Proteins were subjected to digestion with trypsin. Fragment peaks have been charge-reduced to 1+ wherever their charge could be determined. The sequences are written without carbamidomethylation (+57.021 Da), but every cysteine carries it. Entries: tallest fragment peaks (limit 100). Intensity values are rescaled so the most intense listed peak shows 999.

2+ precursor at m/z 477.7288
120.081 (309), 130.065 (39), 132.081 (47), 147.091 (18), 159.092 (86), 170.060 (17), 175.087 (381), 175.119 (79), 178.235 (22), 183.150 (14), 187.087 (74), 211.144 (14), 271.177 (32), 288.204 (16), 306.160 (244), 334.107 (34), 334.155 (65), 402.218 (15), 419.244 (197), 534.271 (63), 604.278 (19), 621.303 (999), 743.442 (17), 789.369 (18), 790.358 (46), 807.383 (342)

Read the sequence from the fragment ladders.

Precursor at m/z 477.7288 and 2+, hence neutral mass 953.443 Da.

Reading the y ions from the C-terminus, with water plus a proton (19.018) as the start:
y1 175.119: +156.101 = R
y2 288.204: +113.085 = L/I
y3 419.244: +131.040 = M
y4 534.271: +115.027 = D
y5 621.303: +87.032 = S
y6 807.383: +186.080 = W
Last y -> MH+ (whole peptide): 147.07 = F

The match is the peptide FWSDMLR. Its calculated mass is 953.443 Da. The steps do not tell L from I, so the letters chosen there are not shown by the ladders.

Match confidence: confident
Assigned peaks:
mz,ion
120.081,imm F
159.092,imm W
175.119,y1
271.177,y2-NH3
288.204,y2
306.160,a2
334.107,int(SDM)
334.155,b2
402.218,y3-NH3
419.244,y3
534.271,y4
604.278,y5-NH3
621.303,y5
789.369,y6-H2O
790.358,y6-NH3
807.383,y6